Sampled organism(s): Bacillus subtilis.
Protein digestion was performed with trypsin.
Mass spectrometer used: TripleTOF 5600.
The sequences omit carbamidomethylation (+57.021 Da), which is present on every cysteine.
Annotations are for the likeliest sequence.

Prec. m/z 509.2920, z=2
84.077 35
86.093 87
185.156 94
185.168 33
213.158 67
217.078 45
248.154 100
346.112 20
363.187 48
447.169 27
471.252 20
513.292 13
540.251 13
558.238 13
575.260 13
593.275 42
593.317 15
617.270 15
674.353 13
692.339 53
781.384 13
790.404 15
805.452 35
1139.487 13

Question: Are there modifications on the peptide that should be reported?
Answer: No modification to report.

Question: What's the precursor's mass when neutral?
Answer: 1016.569 Da, found by subtracting 1.00728 from the m/z and multiplying the difference by 2.

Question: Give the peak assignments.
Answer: 185.168 a2, 213.158 b2, 363.187 y3, 447.169 int(TEDT), 575.260 y5-18, 593.275 y5, 692.339 y6

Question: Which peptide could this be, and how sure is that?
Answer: VLLVTEDTK [near certain]